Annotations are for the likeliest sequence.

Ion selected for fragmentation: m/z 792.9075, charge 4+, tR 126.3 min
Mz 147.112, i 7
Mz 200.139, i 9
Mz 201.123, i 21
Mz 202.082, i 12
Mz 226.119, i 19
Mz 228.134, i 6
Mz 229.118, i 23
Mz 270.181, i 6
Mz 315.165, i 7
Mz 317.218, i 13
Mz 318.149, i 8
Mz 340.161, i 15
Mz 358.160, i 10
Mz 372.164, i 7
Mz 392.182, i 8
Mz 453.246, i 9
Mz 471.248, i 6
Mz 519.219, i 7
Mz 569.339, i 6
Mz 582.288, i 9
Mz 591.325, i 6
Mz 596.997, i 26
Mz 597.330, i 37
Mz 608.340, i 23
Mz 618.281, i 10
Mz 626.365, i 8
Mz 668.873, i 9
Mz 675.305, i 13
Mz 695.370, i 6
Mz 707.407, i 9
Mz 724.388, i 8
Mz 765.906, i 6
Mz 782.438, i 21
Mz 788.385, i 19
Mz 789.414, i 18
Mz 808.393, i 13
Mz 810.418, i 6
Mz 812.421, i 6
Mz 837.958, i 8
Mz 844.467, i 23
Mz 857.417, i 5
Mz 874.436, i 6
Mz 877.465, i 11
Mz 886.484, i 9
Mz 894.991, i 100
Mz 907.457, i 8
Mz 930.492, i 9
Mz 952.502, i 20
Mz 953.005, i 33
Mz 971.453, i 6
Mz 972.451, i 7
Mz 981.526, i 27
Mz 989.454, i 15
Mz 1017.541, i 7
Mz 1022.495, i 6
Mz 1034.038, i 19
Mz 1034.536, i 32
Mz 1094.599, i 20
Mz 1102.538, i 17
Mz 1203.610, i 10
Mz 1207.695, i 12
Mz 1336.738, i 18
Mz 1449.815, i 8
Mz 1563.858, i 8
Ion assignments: y1 +K 147.11 | y3 +GL 317.22 | y5 +YQ 608.34 | y6 +V 707.41 | y7 +H 844.47 | y8 +H 981.53 | y10 +IL 1207.70 | y11 +E 1336.74 | y11(2+) 668.87 | y12 +I 1449.82 | y13 +N 1563.86 | y13(2+) 782.44 | y15(2+) +PQ 894.99 | y15(3+) 597.00 | y16(2+) +D 952.50 | y17(2+) +Y 1034.04 | b2 +VE 229.12 | b3 +E 358.16 | b4 +L 471.25 | b5 +M[Oxidation] 618.28 | b6 +G 675.31 | b7 +L 788.39 | b9 +SN 989.45 | b10 +L 1102.54 | y14-NH3(2+) 837.96 | y15-NH3(2+) 886.48 | b7-CH4SO 724.39 | b9-H2O 971.45 | a2 201.12 | NL-CO internal 200.14 | SN internal 202.08 | PQ internal 226.12 | NL internal 228.13 | LSN internal 315.17 | LM[Oxidation]G internal 318.15 | PQN internal 340.16 | LYD internal 392.18 | PQNI internal 453.25 | PQNIE internal 582.29 | PQNIEI internal 695.37 | y15(3+) iso1 597.33 | y16(2+) iso1 953.01 | b9-H2O iso1 972.45 | y17(2+) iso1 1034.54
Putative peptide: VEELM[Oxidation]GLSNLYDPQNIEILHHVYQGLK [almost certain]
Mods: oxidation on M5
Elemental formula: C142H222N36O44S
Calculated mass: 3167.5961 Da
Mass error: +1.5 ppm
Matched intensity: 81%
Cleavages seen: 20 of 26
Source protein: Protein translocase subunit SecA (secA, Q6MR29)
Protein's organism: Bdellovibrio bacteriovorus
Precursor neutral mass: 3167.601 Da
Apparently also in the isolation window: VGLLDADIYGPSIPR (2+), giving b3 270.18 | y5 569.34 | y6 626.37 | y9 1017.54

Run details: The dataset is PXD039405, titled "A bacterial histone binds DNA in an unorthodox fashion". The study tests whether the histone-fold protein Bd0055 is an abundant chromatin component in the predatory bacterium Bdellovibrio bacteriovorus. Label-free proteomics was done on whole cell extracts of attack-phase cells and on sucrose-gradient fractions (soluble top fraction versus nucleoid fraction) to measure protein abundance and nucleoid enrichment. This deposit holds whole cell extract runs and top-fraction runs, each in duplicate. Peptides were generated by digestion with trypsin. Precursor fragmentation: HCD.